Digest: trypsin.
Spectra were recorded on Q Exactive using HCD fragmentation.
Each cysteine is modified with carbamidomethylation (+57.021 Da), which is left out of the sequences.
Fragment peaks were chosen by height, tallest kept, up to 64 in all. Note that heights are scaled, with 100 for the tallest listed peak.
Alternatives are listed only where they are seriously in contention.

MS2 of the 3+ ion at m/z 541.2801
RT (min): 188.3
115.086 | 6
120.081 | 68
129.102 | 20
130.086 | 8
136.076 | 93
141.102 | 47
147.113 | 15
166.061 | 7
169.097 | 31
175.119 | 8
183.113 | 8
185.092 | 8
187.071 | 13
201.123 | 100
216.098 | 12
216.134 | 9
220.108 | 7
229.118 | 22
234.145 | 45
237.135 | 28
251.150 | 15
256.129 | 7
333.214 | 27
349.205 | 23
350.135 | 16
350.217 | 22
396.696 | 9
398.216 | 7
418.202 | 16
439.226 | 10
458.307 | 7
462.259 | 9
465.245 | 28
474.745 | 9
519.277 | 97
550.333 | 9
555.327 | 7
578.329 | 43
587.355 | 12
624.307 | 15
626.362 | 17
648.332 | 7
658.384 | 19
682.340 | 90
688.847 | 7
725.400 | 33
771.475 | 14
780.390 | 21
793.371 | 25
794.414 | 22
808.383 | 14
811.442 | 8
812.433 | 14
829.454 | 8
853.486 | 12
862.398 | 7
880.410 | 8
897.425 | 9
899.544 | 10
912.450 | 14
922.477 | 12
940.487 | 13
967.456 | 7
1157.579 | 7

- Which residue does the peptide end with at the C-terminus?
  Lysine (K)

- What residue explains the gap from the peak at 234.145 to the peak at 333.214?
  A gap of 99.069 fits valine (V), residue mass 99.068.

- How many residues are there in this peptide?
  A total of 14 residues.

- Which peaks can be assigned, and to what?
  147.11 -> y1 +K; 234.15 -> y2 +S; 333.21 -> y3 +V; 462.26 -> y4 +E; 519.28 -> y5 +G; 682.34 -> y6 +Y; 897.43 -> y8 +SQ; 1157.58 -> y10 +LF; 229.12 -> b2 +DL; 465.25 -> b4 +VH; 578.33 -> b5 +L; 725.40 -> b6 +F; 812.43 -> b7 +S; 940.49 -> b8 +Q; 129.10 -> y1-H2O; 130.09 -> y1-NH3; 216.13 -> y2-H2O; 793.37 -> y7-NH3; 396.70 -> y7-H2O++; 880.41 -> y8-NH3; 688.85 -> y12-NH3++; 794.41 -> b7-H2O; 922.48 -> b8-H2O; 201.12 -> a2; 550.33 -> a5; 187.07 -> GE internal; 216.10 -> SQ internal; 237.14 -> VH internal; 251.15 -> HL internal; 350.14 -> YGE internal; 350.22 -> LVH internal; 398.22 -> HLF internal; 120.08 -> immonium F; 136.08 -> immonium Y

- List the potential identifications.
  DLVHLFSQYGEVSK
Estimated confidence: 99%
Competing matches: none close